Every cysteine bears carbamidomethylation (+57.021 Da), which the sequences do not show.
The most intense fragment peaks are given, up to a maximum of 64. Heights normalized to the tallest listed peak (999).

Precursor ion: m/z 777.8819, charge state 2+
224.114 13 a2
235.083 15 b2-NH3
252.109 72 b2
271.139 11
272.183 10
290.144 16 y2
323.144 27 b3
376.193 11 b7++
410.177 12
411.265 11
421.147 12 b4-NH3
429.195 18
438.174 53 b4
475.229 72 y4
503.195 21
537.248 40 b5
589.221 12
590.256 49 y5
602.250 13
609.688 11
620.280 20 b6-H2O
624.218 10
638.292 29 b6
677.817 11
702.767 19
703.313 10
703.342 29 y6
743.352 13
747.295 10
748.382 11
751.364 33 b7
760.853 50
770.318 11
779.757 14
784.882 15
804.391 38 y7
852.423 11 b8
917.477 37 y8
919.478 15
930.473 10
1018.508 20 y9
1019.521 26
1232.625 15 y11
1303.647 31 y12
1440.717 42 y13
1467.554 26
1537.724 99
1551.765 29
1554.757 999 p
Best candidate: NHADVTLTIDNADR, probability 0.99
Mods: none
Elemental formula: C63H103N21O25
Calculated mass: 1553.7434 Da
Error: +3.8 ppm
Explained intensity: 77%
Bond coverage: 11 of 13
Observed mass: 1553.749 Da
Order taken from the database: N11-A12, D13-R14

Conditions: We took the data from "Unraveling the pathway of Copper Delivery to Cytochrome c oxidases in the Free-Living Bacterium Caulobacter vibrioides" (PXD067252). Sample organism: Caulobacter vibrioides NA1000. Conditions of this sample: strain: NA1000; material: whole cells. The protein sample was treated with trypsin for digestion. Mass spectrometer: timsTOF Pro.